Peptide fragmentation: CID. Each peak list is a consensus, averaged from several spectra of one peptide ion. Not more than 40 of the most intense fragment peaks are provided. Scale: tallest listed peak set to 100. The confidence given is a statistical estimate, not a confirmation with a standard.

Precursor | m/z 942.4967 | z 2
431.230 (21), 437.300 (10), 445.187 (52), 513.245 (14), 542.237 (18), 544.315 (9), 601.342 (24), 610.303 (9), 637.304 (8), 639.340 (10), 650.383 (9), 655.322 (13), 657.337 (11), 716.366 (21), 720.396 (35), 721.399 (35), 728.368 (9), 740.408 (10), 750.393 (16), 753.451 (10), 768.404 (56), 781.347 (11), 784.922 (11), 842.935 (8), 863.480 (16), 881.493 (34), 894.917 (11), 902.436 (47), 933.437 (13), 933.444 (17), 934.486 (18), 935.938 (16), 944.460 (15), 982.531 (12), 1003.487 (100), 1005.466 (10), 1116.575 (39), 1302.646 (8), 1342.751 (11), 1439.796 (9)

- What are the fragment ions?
  431.230 y3 +QQR; 544.315 y4 +I; 601.342 y5 +G; 716.366 y6 +D; 902.436 y7 +W; 1003.487 y8 +T; 1116.575 y9 +I; 1342.751 y11 +LL; 1439.796 y12 +P; 720.396 y12++; 784.922 y13++ +E; 445.187 b4; 542.237 b5 +P; 655.322 b6 +L; 768.404 b7 +L; 881.493 b8 +I; 982.531 b9 +T; 637.304 b6-H2O; 750.393 b7-H2O; 863.480 b8-H2O; 740.408 a7

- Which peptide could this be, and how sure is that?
  SLDEPLLITWDGIQQR (0.99)

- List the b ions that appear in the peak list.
  b4, b5, b6, b7, b8 and b9.

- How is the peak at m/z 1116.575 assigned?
  The peak at m/z 1116.575 belongs to y9, i.e. the last 9 residues (ITWDGIQQR), charge 1+.